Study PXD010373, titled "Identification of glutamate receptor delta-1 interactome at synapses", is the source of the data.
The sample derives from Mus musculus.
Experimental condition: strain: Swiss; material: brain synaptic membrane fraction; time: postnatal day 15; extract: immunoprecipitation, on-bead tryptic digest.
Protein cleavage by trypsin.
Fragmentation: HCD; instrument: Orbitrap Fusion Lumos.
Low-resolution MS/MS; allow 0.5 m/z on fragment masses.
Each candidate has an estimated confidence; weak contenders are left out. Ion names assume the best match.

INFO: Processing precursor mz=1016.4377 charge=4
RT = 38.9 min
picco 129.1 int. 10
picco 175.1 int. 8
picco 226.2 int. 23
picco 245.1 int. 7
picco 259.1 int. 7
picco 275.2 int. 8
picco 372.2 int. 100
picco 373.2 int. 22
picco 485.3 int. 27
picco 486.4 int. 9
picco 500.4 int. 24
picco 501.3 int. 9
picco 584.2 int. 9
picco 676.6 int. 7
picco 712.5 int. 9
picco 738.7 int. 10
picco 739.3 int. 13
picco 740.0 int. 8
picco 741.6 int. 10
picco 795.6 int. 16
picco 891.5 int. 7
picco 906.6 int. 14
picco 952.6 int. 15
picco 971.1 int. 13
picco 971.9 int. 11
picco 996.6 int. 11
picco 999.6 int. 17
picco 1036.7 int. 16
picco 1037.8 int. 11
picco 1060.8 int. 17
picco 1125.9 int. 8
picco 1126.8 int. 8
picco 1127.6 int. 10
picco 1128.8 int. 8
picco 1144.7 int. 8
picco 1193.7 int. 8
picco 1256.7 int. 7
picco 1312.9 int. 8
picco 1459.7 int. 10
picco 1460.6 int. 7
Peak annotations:
275.2 y2
372.2 y3
485.3 y4
584.2 y5
1127.6 y10
996.6 y18^2
1312.9 y23^2
676.6 b12^2
906.6 b16^2
971.1 b17^2
1036.7 b18^2
1144.7 b20^2
129.1 y1-H2O
1459.7 b26-H2O^2
373.2 y3 iso1
486.4 y4 iso1
1128.8 y10 iso1
Proposed sequence: KMAPPPKEVEEDSEDEEMSEDEDDSSGEEEVVIPQK (confidence 0.90)
Modified residues: none | Molecular formula: C166H260N40O74S2 | Precursor error: -0.9 ppm | Explained intensity: 53% | Backbone bonds with an ion: 11 of 35 | Protein match: Nucleolin (Ncl, P09405) | Protein's organism: Mus musculus | Neutral mass: 4061.722 Da